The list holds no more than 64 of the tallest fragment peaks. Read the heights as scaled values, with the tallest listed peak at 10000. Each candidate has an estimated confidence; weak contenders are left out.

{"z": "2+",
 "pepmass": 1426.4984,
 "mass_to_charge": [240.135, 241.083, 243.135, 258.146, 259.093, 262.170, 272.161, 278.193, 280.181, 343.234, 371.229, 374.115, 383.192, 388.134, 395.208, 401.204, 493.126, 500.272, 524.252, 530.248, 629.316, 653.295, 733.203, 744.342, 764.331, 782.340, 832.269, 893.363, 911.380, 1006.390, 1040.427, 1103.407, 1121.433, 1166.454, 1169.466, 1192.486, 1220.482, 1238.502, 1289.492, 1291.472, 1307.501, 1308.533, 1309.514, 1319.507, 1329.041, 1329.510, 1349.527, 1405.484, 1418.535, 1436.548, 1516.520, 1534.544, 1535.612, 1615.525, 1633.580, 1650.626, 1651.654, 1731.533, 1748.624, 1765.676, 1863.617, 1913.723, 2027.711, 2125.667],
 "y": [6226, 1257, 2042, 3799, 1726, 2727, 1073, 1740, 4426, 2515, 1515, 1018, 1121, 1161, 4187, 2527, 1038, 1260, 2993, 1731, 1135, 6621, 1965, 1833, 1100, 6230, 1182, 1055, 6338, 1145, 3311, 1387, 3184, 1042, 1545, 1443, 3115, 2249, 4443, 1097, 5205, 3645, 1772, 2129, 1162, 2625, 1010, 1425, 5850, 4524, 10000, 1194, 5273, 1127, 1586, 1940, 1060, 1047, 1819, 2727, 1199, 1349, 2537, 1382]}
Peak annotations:
- y5, 653.295
- y7, 911.380
- y6, 782.340
- b3-H2O, 240.135
- y2, 280.181
- y3, 395.208
- b3, 258.146
- y8, 1040.427
- b10, 1121.433
- y4, 524.252
- y2-H2O, 262.170
- internal SALE, 401.204
- a4, 343.234
- internal LE, 243.135
- b7, 744.342
- y14-H3PO4, 1748.624
- internal EE, 259.093
- y9, 1169.466
- b4, 371.229
- y11-H3PO4, 1405.484
- b5, 500.272
- internal EE-H2O, 241.083
- internal EEE, 388.134
- b6, 629.316
- y6-H2O, 764.331
- internal SAL, 272.161
- y7-H2O, 893.363
- internal DM(+15.99)DD, 493.126
Peptide call: VSALEEDM(+15.99)DDVES(+79.97)S(+79.97)EEEEEEDEK(+4.03)
ID confidence: 99%
Mods: oxidation on M8, phosphorylation on S13, phosphorylation on S14 and a SILAC label on K23 | Error: -1.5 ppm | Intensity explained: 47% | Bond coverage: 14 of 22 | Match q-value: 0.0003 | Protein match: Pre-mRNA-splicing factor 38A (PRPF38A, Q8NAV1) | Observed mass: 2850.982 Da

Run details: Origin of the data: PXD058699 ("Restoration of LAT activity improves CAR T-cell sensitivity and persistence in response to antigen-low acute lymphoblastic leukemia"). In terms of species, the sample is from Homo sapiens. Digestion was done with trypsin. Source instrument: Q Exactive HF-X. Fragments with a clear isotope pattern were recalculated as singly charged ions.